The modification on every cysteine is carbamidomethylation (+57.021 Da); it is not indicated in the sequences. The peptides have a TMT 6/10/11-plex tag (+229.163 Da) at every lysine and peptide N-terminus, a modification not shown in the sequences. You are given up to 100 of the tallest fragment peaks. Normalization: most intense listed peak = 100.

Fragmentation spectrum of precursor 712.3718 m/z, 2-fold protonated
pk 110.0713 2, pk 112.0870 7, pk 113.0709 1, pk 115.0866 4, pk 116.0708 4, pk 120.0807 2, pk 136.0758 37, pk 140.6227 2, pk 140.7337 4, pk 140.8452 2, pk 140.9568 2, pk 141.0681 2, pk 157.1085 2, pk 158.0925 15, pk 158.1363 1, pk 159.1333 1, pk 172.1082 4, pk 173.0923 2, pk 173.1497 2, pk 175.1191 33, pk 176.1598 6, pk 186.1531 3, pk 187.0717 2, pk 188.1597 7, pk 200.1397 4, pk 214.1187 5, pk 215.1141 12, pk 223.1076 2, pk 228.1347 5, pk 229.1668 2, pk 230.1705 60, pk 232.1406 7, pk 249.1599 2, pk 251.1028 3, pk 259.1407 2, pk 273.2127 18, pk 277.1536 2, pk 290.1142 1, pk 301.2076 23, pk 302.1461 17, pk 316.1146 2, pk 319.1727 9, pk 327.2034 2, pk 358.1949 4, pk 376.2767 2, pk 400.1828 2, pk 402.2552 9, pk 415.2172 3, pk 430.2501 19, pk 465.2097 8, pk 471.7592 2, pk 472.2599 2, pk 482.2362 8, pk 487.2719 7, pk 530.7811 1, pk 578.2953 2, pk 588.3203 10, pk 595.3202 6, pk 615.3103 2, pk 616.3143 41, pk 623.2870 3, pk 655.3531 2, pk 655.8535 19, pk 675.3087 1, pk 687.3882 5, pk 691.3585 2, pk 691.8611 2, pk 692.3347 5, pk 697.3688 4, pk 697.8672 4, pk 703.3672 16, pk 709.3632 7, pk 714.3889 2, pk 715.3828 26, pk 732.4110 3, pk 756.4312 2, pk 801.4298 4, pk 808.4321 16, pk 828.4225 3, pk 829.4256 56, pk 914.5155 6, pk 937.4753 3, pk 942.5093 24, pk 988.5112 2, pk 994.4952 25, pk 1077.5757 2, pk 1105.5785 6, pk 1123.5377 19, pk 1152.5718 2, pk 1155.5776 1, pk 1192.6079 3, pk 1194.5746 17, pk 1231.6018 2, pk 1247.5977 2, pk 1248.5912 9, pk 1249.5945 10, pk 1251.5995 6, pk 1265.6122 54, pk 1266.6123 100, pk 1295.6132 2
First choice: AEGEVNLYSGR
Match confidence: 99%
PTMs: only the fixed ones
Monoisotopic mass: 1422.7306 Da
Share of listed intensity explained: 65%
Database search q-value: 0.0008
Protein match: Iron deficiency-induced protein A (idiA, Q31L64)
Location: 37-47
Protein's organism: Synechococcus elongatus
Neutral mass: 1422.729 Da
Specificity: one end was not made by the enzyme
Interpreted peaks: whole tag at 230.1705; b6 at 829.4256; b4 at 616.3143; imm Y at 136.0758; y1 at 175.1191; b5 at 715.3828; y9 at 994.4952; b7 at 942.5093; b1 at 301.2076; b2 at 430.2501; y10 at 1123.5377; a1 at 273.2127; y3-NH3 at 302.1461; y7 at 808.4321; prec-H2O 2+ at 703.3672; y1-NH3 at 158.0925; y2-NH3 at 215.1141; a4 at 588.3203; a2 at 402.2552; y3 at 319.1727; y4 at 482.2362; y4-NH3 at 465.2097; y2 at 232.1406; imm R-NH3 at 112.0870; b3 at 487.2719; y6 at 709.3632; b8 at 1105.5785; a7 at 914.5155; y5 at 595.3202; a5 at 687.3882; y6-NH3 at 692.3347; internal VN at 214.1187; internal NL at 228.1347; a6 at 801.4298; b5-H2O at 697.3688; internal NL-CO at 200.1397; y8 at 937.4753; internal YS at 251.1028; b9 at 1192.6079; internal LY-CO at 249.1599; internal LY at 277.1536; y1-H2O at 157.1085; y6-H2O at 691.3585; a8 at 1077.5757; internal VNL at 327.2034; y5-NH3 at 578.2953; internal YS-CO at 223.1076; internal EG at 187.0717; internal EGE at 316.1146; internal GEVN at 400.1828

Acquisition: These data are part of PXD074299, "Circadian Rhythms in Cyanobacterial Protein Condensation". The biological material was derived from Synechococcus elongatus PCC 7942 = FACHB-805. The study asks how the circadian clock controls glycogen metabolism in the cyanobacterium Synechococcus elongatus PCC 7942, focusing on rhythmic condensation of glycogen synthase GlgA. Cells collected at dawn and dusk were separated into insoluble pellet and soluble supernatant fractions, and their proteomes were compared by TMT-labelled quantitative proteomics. Conditions of this sample: strain: PCC 7942; time: dawn; extract: insoluble pellet fraction. The sample was digested using trypsin. MS/MS on Orbitrap Fusion Lumos, fragmentation by HCD.